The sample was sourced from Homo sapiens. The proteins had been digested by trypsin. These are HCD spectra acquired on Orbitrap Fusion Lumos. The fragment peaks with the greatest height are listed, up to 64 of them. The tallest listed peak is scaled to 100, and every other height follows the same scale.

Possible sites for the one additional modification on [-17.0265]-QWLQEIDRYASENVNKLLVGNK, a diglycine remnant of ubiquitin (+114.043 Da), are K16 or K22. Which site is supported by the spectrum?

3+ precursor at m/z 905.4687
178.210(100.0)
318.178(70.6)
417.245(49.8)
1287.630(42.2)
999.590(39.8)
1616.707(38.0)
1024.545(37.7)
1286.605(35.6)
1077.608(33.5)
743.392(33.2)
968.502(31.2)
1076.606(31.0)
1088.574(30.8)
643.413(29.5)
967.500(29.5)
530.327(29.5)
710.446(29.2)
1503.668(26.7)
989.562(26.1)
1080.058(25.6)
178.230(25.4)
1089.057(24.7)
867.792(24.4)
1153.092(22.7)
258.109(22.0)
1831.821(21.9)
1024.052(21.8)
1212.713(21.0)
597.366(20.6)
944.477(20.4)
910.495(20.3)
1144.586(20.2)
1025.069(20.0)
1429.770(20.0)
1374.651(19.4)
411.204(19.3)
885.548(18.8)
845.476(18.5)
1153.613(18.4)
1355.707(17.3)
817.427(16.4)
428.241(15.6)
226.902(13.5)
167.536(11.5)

Answer: K16 ([-17.0265]-QWLQEIDRYASENVNK[+114.0429]LLVGNK). The modification must be on K16, not on K22, to fit y3 at 318.178, y4 at 417.245 and y6 at 643.413.

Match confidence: very high, 99%
What each peak is:
  318.178 y3
  417.245 y4
  999.590 y8
  1616.707 b13
  1024.545 y17^2 iso1
  1286.605 b10
  1088.574 y18^2
  643.413 y6
  967.500 y16^2
  530.327 y5
  1080.058 y18-17^2
  1024.052 y17^2
  1212.713 y10
  411.204 b3
  885.548 y7